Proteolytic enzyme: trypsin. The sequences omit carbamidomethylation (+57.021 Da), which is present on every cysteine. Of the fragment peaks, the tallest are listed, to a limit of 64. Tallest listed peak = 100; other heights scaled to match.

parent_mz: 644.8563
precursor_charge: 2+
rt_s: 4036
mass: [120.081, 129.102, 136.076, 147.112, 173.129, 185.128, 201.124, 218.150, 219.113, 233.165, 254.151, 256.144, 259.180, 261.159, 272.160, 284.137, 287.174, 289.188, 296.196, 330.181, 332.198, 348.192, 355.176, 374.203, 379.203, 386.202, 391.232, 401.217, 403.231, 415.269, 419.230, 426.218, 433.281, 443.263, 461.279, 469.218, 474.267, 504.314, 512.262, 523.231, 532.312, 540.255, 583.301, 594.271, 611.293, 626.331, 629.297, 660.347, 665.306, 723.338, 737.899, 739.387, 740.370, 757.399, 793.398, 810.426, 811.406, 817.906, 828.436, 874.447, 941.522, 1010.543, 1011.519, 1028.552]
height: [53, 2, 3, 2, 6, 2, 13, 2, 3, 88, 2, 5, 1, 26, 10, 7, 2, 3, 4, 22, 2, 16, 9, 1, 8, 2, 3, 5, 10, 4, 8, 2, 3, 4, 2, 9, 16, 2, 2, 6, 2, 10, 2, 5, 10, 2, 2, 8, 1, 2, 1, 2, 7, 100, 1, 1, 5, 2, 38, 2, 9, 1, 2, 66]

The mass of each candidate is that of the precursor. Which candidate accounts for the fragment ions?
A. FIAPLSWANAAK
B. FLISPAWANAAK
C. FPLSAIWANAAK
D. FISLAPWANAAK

Option D: FISLAPWANAAK. Matched b and y ion counts: 9 for A, 10 for B, 6 for C and 15 for D.

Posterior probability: 99%
Fragment assignments:
m/z 120.08: immonium F
m/z 129.10: y1-H2O
m/z 147.11: y1
m/z 185.13: internal LA
m/z 201.12: y2-NH3
m/z 218.15: y2
m/z 233.17: a2
m/z 256.14: internal PW-CO
m/z 261.16: b2
m/z 272.16: y3-NH3
m/z 284.14: internal PW
m/z 289.19: y3
m/z 330.18: b3-H2O
m/z 348.19: b3
m/z 355.18: internal APW
m/z 379.20: y7 2+
m/z 386.20: y4-NH3
m/z 403.23: y4
m/z 433.28: a4
m/z 443.26: b4-H2O
m/z 461.28: b4
m/z 469.22: internal PWAN
m/z 474.27: y5
m/z 504.31: a5
m/z 532.31: b5
m/z 540.26: internal PWANA
m/z 611.29: internal PWANAA
m/z 660.35: y6
m/z 740.37: y7-NH3
m/z 757.40: y7
m/z 811.41: y8-NH3
m/z 828.44: y8
m/z 941.52: y9
m/z 1010.54: y10-H2O
m/z 1011.52: y10-NH3
m/z 1028.55: y10